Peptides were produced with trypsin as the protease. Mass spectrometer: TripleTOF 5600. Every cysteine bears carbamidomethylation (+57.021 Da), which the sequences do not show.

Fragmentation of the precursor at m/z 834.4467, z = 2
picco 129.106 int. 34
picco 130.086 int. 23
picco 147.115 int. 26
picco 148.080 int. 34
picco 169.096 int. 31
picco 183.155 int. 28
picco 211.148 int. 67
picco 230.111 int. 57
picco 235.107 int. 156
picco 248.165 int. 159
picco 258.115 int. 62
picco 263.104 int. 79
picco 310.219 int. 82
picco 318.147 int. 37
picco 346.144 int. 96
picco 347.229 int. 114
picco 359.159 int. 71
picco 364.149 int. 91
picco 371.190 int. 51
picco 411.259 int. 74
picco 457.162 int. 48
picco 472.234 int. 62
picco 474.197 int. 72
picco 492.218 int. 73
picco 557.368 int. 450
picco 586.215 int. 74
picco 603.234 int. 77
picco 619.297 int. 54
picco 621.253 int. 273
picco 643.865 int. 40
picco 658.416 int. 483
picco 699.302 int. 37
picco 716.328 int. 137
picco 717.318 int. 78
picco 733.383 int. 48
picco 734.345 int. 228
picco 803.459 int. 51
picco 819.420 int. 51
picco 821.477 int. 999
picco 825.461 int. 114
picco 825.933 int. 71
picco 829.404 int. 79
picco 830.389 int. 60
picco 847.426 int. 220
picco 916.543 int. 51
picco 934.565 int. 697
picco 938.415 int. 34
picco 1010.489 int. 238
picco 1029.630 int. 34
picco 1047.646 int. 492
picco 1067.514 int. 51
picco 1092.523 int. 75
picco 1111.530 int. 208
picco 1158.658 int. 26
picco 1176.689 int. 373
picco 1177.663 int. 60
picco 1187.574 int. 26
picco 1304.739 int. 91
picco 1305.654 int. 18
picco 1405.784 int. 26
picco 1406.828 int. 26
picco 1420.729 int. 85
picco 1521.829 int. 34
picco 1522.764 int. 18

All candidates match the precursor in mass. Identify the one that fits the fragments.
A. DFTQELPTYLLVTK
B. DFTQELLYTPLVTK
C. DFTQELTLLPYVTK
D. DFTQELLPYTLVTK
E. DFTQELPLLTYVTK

Final answer: B, DFTQELLYTPLVTK. Tally of matched b and y ions: 14 for A, 20 for B, 14 for C, 16 for D and 14 for E.

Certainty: 0.99
Assignments: y1-NH3 (130.086), y1 (147.115), a2 (235.107), y2 (248.165), b2 (263.104), b3-H2O (346.144), y3 (347.229), internal TQE (359.159), b3 (364.149), internal TPLV (411.259), b4-H2O (474.197), b4 (492.218), y5 (557.368), b5-H2O (603.234), b5 (621.253), y11-H2O²⁺ (643.865), y6 (658.416), b6-H2O (716.328), b6-NH3 (717.318), b6 (734.345), y7-H2O (803.459), y7 (821.477), prec-NH3²⁺ (825.933), b7-H2O (829.404), b7-NH3 (830.389), b7 (847.426), y8-H2O (916.543), y8 (934.565), b8 (1010.489), y9-H2O (1029.630), y9 (1047.646), b9 (1111.530), y10-H2O (1158.658), y10 (1176.689), y11 (1304.739), y12 (1405.784), b12 (1420.729)